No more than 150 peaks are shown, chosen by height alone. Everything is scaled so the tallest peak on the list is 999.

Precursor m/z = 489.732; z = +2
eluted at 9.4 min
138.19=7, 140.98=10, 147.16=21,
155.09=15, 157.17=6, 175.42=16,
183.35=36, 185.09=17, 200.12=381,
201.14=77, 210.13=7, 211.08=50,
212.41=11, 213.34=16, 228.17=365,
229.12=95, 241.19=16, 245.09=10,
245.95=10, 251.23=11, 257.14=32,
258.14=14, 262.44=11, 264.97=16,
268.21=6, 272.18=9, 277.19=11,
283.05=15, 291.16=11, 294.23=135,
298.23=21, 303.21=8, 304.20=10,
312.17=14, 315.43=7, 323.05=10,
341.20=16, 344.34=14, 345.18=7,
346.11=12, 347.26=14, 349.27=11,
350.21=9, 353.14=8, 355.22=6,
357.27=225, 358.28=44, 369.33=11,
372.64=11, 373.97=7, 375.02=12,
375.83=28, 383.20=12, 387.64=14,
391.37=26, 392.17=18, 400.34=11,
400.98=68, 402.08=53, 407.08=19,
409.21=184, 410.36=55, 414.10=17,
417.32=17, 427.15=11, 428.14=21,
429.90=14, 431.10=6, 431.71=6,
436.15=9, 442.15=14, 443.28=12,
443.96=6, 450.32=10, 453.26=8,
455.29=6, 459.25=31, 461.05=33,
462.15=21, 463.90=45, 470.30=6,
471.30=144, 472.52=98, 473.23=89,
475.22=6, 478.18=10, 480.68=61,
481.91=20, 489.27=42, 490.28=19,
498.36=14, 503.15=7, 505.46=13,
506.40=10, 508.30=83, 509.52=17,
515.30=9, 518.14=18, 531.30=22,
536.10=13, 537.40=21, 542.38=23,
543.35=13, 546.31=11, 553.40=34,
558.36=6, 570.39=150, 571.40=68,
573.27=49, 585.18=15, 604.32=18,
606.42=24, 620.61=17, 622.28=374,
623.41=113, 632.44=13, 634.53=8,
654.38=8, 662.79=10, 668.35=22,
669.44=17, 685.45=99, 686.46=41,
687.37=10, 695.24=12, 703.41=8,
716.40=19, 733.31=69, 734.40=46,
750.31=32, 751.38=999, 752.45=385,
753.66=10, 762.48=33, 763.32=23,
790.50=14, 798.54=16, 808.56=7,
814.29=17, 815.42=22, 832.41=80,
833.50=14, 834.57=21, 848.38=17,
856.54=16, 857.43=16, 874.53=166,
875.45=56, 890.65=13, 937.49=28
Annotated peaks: 147.16: y1, 294.23: y2, 409.21: y3, 508.30: y4, 622.28: y5, 751.38: y6, 228.17: b2, 357.27: b3, 471.30: b4, 570.39: b5, 685.45: b6, 832.41: b7, 733.31: y6-H2O, 211.08: b2-NH3, 553.40: b5-NH3, 668.35: b6-NH3, 815.42: b7-NH3, 200.12: a2, 542.38: a5, 358.28: b3 isotope, 410.36: y3 isotope, 571.40: b5 isotope, 623.41: y5 isotope, 686.46: b6 isotope, 752.45: y6 isotope, 833.50: b7 isotope
Candidate: NLQ(+0.98)NVDM(+15.99)K [firm, 98%]
Monoisotopic mass: 977.4488 Da
Matched intensity: 62%
Backbone bonds with an ion: 6 of 7
Species: Rattus norvegicus
Neutral mass: 977.449 Da

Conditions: Protease for the digest: trypsin. Instrument = LTQ Orbitrap Elite. Fragment m/z values are accurate only to about 0.5.